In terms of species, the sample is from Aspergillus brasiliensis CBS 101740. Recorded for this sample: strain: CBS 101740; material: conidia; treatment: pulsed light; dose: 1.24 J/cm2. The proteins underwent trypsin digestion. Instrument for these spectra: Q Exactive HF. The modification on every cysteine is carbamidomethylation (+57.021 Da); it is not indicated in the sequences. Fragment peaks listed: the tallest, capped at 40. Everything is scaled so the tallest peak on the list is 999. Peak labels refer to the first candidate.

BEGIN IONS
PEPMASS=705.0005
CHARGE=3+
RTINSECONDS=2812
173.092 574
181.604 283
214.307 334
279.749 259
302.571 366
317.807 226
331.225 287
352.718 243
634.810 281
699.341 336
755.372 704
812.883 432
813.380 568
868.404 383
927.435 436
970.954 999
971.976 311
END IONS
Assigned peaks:
* 331.225 = y2 +RR
* 634.810 = y10 2+
* 755.372 = y12 2+ +IQ
* 812.883 = y13 2+ +D
* 927.435 = y15 2+ +TQ
* 970.954 = y16 2+ +S
* 173.092 = b2 +TA
* 868.404 = y14-NH3 2+
* 699.341 = prec-NH3 3+
* 813.380 = y13 2+ M+1
Call: TASTQDIQFESSSVWDRR, 90%
PTMs: none
Theoretical neutral mass: 2111.9872 Da
Precursor mass error: -3.6 ppm
Share of listed intensity explained: 71%
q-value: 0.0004
From protein: Trehalase (ASPBRDRAFT_120012, A0A1L9US54)
Stretches of unproven order: T1-A2, T4-Q5, I7-Q8, F9-D16